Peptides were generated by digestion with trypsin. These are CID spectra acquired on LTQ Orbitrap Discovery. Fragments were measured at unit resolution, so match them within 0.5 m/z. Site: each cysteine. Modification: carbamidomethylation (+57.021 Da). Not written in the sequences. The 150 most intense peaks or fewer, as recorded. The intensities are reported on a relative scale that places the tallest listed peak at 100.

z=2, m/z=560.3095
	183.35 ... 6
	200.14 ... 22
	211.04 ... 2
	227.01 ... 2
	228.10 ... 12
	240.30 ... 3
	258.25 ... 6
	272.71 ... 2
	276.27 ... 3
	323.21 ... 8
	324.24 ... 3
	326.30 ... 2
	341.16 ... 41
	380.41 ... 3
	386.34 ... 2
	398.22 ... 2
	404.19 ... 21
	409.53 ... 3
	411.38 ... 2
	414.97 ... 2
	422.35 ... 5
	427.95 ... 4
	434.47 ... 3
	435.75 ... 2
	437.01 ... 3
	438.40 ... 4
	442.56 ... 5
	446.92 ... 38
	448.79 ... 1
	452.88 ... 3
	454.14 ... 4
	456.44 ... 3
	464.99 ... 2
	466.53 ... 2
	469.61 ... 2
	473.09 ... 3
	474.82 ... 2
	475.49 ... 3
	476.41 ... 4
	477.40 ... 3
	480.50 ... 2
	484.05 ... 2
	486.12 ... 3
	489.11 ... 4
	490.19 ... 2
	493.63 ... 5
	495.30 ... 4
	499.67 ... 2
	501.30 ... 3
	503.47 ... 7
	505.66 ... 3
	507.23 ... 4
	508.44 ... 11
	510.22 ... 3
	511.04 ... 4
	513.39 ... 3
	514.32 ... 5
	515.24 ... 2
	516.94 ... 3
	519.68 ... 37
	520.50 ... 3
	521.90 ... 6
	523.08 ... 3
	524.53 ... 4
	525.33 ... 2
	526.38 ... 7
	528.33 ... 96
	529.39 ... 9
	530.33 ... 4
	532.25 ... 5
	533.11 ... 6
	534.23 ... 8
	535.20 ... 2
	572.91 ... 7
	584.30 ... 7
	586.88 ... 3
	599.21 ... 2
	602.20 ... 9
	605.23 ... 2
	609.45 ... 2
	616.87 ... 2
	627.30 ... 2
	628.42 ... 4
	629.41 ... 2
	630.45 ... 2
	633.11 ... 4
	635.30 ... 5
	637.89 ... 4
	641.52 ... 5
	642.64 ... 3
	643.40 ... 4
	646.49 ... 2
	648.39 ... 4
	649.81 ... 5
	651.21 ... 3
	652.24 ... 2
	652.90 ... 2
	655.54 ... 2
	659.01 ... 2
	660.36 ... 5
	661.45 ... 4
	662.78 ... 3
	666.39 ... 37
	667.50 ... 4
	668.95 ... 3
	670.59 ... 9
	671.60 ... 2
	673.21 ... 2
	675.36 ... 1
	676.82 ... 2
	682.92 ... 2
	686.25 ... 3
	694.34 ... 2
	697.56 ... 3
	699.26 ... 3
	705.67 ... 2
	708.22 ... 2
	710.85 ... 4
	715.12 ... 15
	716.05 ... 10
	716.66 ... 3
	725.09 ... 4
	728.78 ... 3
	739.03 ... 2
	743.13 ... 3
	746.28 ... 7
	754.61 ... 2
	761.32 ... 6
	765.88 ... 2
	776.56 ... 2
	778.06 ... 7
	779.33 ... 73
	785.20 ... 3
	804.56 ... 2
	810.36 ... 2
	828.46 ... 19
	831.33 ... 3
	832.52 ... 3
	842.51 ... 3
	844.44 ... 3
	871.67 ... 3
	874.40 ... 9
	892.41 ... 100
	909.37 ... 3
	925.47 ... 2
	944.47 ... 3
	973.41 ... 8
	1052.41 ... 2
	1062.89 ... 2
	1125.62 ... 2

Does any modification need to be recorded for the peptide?
Yes. Present: oxidation on M5.

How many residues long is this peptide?
The peptide is 9 residues long.

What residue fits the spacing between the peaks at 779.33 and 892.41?
The residue mass of leucine or isoleucine (L/I) is 113.08, which matches the gap of 113.08.

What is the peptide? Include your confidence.
NLLLM(+15.99)DKEK (confidence 99%)

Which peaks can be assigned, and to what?
404.19	y3
666.39	y5
779.33	y6
892.41	y7
446.92	y7++
228.10	b2
341.16	b3
844.44	b7
973.41	b8
761.32	y6-H2O
874.40	y7-H2O
323.21	b3-H2O
584.30	b5-NH3
699.26	b6-NH3
200.14	a2
667.50	y5 isotope

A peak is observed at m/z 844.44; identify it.
The peak at m/z 844.44 is b7: the first 7 residues (NLLLMDK), charge 1+.

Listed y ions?
y3, y5, y6 and y7.